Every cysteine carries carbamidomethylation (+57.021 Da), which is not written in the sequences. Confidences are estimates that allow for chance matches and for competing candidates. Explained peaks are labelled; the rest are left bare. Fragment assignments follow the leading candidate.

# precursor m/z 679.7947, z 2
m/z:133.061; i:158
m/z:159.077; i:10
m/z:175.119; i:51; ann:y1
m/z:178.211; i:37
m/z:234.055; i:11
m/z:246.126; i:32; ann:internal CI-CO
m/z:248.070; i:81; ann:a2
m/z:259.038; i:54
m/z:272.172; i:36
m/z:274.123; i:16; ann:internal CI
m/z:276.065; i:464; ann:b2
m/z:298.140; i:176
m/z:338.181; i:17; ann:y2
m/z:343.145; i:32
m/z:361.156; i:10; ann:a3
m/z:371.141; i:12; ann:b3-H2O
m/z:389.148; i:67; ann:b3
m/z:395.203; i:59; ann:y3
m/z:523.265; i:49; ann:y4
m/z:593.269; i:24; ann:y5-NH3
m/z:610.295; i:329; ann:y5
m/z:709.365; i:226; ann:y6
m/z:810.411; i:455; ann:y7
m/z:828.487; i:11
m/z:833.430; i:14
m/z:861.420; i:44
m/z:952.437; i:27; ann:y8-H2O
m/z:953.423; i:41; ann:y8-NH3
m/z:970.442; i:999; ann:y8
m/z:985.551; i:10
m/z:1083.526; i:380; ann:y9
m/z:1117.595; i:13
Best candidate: DCICTVSQGYR
Confidence in the match: 0.99
Matched intensity: 85%; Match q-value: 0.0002; Precursor neutral mass: 1357.575 Da

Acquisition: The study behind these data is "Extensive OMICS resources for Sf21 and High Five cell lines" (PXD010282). The study's record names Spodoptera frugiperda and Trichoplusia ni. The protease here was trypsin. Multiply charged fragments may be listed at their singly charged m/z, since the data were charge-deconvoluted.